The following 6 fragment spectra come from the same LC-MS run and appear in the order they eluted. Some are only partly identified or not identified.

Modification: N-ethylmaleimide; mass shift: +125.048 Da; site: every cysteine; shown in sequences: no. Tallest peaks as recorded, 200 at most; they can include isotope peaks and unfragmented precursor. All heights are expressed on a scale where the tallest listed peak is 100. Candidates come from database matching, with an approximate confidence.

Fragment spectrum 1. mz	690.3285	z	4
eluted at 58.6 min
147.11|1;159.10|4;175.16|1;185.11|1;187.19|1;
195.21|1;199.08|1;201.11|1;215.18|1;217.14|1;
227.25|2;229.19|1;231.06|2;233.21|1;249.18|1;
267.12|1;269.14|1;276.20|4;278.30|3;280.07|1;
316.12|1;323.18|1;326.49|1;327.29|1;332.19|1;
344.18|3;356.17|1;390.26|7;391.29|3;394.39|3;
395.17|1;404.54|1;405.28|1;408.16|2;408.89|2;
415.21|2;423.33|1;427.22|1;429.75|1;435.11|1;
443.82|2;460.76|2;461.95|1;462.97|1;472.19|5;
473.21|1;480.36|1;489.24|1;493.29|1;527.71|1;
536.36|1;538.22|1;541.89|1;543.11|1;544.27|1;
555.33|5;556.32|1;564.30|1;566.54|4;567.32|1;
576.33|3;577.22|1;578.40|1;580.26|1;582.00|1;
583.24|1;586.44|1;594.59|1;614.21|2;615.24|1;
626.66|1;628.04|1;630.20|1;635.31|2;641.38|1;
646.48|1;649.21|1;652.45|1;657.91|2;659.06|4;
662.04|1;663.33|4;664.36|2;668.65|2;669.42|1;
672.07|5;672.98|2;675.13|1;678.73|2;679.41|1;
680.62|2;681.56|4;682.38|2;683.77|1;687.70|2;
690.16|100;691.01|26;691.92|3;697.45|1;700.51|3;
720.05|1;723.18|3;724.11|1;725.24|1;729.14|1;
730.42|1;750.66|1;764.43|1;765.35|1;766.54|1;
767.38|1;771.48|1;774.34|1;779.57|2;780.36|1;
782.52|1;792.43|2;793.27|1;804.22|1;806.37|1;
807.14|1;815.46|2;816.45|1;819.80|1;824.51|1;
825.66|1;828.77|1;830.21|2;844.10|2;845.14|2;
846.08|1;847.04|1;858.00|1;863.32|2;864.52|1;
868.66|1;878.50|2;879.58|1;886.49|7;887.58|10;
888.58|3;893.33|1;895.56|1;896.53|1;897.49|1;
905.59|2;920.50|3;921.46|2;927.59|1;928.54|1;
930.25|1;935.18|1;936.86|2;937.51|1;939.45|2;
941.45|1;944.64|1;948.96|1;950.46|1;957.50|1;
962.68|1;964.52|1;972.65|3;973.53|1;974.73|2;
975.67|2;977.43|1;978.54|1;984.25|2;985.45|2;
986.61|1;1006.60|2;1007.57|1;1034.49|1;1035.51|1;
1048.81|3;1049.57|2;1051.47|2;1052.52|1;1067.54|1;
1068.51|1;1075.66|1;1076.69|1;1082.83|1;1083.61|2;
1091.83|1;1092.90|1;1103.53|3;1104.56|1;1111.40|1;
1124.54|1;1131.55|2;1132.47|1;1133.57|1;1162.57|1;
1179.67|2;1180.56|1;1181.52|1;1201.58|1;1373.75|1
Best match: [Acetyl]-NNRQPYAVSELAGHQTSAESWGTGR [75%]
Annotated peaks:
159.10 imm W
175.16 y1
215.18 y2-NH3
278.30 b4^2
390.26 y4
427.22 b3
555.33 b4
556.32 b4 iso1
576.33 y5
577.22 y5 iso1
635.31 b5-NH3
652.45 b5
659.06 y12^2
663.33 y6
664.36 y6 iso1
779.57 y15^2
792.43 y7
793.27 y7 iso1
815.46 b6
844.10 y16^2
886.49 b7
887.58 y17^2
950.46 y9
972.65 y19^2
984.25 b18^2
985.45 b8
986.61 b8 iso1
1034.49 y10-NH3
1035.51 y10-NH3 iso1
1051.47 y10
1052.52 y10 iso1
1162.57 y11-NH3
1179.67 y11
1180.56 y11 iso1
1201.58 b10
1373.75 y13

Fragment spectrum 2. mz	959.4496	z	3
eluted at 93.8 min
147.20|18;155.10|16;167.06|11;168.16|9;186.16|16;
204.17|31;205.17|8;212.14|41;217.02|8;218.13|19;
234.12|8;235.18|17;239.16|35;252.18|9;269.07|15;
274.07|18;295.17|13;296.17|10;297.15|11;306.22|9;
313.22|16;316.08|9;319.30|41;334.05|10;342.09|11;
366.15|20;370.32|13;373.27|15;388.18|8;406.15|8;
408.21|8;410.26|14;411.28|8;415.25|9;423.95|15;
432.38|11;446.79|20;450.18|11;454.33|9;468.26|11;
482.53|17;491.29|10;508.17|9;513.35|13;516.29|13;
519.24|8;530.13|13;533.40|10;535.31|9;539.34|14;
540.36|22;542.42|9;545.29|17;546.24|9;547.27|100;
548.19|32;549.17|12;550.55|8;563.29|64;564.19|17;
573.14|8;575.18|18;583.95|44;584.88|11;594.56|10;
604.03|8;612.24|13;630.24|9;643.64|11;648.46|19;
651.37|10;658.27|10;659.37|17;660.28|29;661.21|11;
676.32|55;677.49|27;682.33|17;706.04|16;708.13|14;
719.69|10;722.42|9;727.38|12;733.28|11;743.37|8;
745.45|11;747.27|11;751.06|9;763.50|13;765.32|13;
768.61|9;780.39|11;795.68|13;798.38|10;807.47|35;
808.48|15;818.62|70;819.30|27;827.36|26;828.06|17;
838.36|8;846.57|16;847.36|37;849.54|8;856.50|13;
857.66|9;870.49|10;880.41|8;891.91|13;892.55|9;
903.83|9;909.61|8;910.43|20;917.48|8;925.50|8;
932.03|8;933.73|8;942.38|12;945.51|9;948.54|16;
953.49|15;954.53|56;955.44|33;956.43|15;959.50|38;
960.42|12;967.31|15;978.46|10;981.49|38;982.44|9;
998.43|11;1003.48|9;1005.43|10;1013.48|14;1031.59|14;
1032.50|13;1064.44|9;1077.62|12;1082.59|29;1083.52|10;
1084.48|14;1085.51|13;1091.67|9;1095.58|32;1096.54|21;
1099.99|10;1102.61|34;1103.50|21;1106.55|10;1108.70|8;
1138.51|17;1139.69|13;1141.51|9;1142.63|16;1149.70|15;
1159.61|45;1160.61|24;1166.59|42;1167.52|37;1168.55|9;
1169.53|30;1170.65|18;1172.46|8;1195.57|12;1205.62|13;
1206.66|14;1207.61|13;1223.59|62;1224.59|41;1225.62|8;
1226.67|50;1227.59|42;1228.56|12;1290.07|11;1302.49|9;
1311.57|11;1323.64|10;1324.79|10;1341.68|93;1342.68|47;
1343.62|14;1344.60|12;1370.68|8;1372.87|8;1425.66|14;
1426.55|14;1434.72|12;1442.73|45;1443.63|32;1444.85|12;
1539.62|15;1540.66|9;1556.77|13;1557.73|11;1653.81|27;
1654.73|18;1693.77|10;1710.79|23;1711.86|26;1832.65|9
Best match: HTGPGILSM[Oxidation]ANAGPNTN[Deamidated]GSQFFICTAK [95%]
Annotated peaks:
147.20 y1
218.13 y2
239.16 b2
319.30 y3
450.18 b5
491.29 b10^2
545.29 b6-H2O
547.27 y4
548.19 y4 iso1
563.29 b6
564.19 b6 iso1
583.95 b12^2
612.24 b13^2
648.46 a7
676.32 b7
677.49 b7 iso1
745.45 b8-H2O
763.50 b8
768.61 b16^2
807.47 y6
808.48 y6 iso1
827.36 y14^2
910.43 b9
948.54 y17^2
954.53 y7
955.44 y7 iso1
981.49 b10
982.44 b10 iso1
1082.59 y8
1083.52 y8 iso1
1095.58 b11
1096.54 b11 iso1
1166.59 b12
1167.52 b12 iso1
1169.53 y9
1170.65 y9 iso1
1223.59 b13
1224.59 b13 iso1
1226.67 y10
1227.59 y10 iso1
1323.64 y11-H2O
1324.79 y11-H2O iso1
1341.68 y11
1342.68 y11 iso1
1425.66 y12-NH3
1426.55 y12-NH3 iso1
1434.72 b15
1442.73 y12
1443.63 y12 iso1
1556.77 y13
1557.73 y13 iso1
1653.81 y14
1654.73 y14 iso1
1710.79 y15
1711.86 y15 iso1

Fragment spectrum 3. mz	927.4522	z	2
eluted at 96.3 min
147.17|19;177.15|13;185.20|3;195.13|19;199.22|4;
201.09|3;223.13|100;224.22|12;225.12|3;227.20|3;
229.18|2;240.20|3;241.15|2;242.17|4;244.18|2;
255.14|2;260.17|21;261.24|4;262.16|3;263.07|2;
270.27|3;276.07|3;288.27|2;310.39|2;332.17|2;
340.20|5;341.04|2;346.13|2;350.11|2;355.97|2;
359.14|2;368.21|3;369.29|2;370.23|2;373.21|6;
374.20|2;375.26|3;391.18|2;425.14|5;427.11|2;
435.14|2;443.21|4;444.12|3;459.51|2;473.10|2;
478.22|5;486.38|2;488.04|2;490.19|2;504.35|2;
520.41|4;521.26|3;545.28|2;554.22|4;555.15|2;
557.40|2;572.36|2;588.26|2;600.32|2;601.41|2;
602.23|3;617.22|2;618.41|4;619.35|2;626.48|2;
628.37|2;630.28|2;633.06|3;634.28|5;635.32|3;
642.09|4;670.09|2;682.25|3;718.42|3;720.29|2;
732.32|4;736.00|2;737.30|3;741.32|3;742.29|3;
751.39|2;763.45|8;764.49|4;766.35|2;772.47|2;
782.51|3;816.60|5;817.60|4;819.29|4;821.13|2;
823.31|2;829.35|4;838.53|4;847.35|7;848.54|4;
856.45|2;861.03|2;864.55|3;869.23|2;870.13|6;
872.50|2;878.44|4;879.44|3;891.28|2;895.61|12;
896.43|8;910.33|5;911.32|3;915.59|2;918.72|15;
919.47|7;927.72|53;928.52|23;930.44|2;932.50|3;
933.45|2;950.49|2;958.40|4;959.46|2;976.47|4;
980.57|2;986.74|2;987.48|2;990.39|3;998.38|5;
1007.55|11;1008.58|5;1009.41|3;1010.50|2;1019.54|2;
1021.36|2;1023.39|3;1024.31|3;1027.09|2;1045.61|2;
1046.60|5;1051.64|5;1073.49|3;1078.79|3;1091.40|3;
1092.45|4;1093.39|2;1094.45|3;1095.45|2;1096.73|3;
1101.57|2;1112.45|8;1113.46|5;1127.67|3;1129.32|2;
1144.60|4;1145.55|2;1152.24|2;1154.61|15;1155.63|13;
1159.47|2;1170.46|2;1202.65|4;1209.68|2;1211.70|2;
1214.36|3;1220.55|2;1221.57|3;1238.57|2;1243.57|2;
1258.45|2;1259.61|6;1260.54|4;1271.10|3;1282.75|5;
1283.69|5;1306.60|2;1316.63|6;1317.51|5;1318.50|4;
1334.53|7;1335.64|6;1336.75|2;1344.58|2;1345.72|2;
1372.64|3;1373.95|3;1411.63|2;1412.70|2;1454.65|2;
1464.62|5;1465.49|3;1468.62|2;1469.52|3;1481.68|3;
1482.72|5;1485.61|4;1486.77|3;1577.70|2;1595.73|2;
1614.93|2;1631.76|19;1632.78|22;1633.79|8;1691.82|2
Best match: no reliable match

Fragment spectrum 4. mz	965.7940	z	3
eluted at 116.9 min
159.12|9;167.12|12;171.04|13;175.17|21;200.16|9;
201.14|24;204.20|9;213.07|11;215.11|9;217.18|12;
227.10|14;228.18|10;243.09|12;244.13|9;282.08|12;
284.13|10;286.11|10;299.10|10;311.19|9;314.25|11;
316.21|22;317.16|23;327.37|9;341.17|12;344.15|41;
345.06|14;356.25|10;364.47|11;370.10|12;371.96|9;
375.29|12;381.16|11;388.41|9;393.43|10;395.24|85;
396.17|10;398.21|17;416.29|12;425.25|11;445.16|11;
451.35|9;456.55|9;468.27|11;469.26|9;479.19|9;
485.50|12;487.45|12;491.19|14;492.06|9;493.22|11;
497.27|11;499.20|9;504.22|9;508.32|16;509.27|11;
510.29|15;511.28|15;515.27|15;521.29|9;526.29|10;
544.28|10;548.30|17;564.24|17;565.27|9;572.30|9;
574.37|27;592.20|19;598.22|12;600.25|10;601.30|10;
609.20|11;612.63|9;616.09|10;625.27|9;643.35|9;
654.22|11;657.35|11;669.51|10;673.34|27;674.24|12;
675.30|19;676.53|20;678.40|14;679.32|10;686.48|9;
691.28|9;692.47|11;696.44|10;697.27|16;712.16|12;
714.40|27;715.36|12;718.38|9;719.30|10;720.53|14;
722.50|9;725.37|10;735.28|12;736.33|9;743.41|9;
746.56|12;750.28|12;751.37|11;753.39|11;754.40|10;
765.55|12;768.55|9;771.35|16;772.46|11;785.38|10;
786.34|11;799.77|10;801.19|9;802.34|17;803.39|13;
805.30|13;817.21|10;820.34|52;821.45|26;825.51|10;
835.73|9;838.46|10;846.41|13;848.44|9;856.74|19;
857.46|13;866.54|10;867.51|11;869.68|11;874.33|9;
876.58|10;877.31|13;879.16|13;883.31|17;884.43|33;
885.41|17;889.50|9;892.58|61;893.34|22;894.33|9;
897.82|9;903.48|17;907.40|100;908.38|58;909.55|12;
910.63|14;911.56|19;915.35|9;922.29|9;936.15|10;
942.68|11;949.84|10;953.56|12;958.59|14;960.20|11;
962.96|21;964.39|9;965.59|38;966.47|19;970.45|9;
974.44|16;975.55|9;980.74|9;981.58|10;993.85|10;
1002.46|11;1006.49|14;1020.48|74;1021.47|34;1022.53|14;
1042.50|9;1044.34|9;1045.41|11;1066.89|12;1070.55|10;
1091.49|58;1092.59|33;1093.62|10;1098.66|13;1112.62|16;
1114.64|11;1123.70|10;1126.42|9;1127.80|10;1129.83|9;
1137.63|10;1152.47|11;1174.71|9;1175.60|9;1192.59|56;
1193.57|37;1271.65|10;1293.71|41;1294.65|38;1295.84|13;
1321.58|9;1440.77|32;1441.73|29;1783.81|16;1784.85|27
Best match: AVSTGVQAGIPM[Oxidation]PCFTTALSFYDGYR isolated at M+2 [99%]
Annotated peaks:
171.04 b2
175.17 y1
341.17 b4-H2O
395.24 y3
396.17 y3 iso1
398.21 b5-H2O
416.29 b5
493.22 y4-NH3
497.27 b6-H2O
510.29 y4
515.27 b6
643.35 b7
673.34 y5
674.24 y5 iso1
696.44 b8-H2O
714.40 b8
715.36 b8 iso1
753.39 b9-H2O
771.35 b9
802.34 y6-H2O
820.34 y6
821.45 y6 iso1
866.54 b10-H2O
867.51 b10-NH3
884.43 b10
885.41 b10 iso1
907.40 y7
908.38 y7 iso1
981.58 b11
1002.46 y8-H2O
1020.48 y8
1021.47 y8 iso1
1091.49 y9
1092.59 y9 iso1
1175.60 y10-NH3
1192.59 y10
1193.57 y10 iso1
1293.71 y11
1294.65 y11 iso1
1440.77 y12
1441.73 y12 iso1

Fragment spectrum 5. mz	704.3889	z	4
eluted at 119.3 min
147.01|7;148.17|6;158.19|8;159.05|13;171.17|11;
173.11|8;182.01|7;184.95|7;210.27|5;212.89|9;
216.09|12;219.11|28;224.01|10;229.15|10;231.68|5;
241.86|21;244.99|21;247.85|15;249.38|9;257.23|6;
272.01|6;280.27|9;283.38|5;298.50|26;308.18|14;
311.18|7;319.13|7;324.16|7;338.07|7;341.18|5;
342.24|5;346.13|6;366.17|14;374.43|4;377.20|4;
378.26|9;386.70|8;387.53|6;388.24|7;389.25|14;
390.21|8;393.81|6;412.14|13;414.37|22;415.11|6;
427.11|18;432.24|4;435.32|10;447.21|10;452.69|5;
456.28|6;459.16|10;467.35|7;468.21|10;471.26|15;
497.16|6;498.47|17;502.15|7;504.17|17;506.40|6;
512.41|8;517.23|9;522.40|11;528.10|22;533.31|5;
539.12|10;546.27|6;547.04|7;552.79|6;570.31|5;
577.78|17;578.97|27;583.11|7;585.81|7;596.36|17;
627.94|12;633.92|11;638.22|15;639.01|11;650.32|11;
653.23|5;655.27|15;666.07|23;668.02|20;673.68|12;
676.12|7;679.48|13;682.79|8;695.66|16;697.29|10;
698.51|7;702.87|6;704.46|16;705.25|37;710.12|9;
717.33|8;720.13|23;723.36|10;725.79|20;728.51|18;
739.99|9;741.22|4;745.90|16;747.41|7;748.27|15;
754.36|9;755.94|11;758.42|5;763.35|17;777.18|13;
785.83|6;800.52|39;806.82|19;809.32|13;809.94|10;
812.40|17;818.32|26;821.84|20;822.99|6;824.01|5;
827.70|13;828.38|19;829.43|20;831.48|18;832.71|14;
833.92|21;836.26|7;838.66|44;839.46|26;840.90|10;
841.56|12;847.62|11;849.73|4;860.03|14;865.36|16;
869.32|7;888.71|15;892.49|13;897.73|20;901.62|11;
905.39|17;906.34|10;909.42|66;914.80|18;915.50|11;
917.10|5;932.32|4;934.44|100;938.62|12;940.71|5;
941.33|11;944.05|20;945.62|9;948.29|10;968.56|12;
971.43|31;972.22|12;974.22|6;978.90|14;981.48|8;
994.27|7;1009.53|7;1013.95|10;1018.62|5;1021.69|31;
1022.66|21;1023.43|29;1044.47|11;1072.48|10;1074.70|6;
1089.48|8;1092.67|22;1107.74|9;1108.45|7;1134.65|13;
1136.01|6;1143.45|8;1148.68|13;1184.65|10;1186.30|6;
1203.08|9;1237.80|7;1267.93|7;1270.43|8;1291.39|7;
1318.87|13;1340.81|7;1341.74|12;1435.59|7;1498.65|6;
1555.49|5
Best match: [Acetyl]-RWLPAGDALLQM[Oxidation]ITIHLPSPVTAQK [85%]
Annotated peaks:
147.01 y1
159.05 imm W
171.17 a1
257.23 y2-H2O
346.13 y3
447.21 y4
546.27 y5
723.36 b6
838.66 b7
892.49 b8-NH3
909.42 b8
940.71 y9
1184.65 b21^2

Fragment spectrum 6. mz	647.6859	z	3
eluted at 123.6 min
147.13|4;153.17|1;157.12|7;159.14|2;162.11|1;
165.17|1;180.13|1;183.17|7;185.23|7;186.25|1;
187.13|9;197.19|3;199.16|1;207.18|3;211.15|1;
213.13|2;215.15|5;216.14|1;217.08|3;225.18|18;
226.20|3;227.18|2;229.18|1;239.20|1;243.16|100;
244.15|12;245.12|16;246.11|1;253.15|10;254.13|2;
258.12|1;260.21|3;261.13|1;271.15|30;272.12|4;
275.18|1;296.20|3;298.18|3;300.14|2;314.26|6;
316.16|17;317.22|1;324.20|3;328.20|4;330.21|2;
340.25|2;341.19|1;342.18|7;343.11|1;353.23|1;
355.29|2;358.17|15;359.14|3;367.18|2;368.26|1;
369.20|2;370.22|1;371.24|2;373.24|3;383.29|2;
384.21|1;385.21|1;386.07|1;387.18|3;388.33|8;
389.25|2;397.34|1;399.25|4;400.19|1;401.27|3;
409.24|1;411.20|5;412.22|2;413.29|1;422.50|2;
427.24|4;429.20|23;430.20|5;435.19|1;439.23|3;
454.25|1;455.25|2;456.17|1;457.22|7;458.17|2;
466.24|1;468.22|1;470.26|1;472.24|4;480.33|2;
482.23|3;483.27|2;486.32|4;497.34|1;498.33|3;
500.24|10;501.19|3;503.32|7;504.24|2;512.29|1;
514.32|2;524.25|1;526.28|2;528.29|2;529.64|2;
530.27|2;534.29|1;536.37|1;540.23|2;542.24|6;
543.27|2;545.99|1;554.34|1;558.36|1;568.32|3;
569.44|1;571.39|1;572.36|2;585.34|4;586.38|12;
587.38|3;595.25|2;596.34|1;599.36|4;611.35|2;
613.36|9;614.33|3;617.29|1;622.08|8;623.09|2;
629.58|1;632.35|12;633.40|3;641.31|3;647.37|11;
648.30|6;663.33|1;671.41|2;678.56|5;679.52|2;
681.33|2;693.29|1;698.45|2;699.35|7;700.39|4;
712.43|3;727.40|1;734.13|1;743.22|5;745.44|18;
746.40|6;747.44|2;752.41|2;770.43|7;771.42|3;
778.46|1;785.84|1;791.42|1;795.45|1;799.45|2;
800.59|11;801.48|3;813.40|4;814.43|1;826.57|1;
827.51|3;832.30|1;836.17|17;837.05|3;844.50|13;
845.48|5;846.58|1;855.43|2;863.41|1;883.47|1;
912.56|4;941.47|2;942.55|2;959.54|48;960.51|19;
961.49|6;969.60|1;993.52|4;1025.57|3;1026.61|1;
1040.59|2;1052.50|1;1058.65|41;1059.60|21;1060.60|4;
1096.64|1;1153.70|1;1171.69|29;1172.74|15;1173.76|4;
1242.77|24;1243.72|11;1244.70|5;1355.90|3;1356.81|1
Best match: [Acetyl]-DLADELALVDVIEDKLK [80%]
Annotated peaks:
147.13 y1
243.16 a2
253.15 b2-H2O
260.21 y2
271.15 b2
324.20 b3-H2O
342.18 b3
371.24 y3-NH3
388.33 y3
389.25 y3 iso1
429.20 a4
439.23 b4-H2O
457.22 b4
458.17 b4 iso1
480.33 y8^2
486.32 y4-NH3
503.32 y4
504.24 y4 iso1
586.38 y10^2 or b5
613.36 y11-NH3^2 or y11-H2O^2
622.08 y11^2
632.35 y5
633.40 y5 iso1
678.56 y12^2
699.35 b6
700.39 b6 iso1
745.44 y6
746.40 y6 iso1
770.43 b7
771.42 b7 iso1
800.59 y14^2
836.17 y15^2
844.50 y7
845.48 y7 iso1
959.54 y8
960.51 y8 iso1
1058.65 y9
1059.60 y9 iso1
1171.69 y10
1172.74 y10 iso1
1242.77 y11
1243.72 y11 iso1
1355.90 y12
1356.81 y12 iso1

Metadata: Species listed for the study: Homo sapiens and Mus musculus. In situ TCA precipitation, lysis with NEM thiol blocking, acetone re-precipitation, in-gel trypsin digestion; C18 nanoLC 130-min gradient, Orbitrap Fusion Lumos with FAIMS (-40/-55/-70 V), DDA with HCD and ion-trap MS2. The peptides result from digestion with trypsin. Fragmentation was carried out by HCD, with Orbitrap Fusion Lumos as the instrument. Fragment m/z values are accurate only to about 0.5.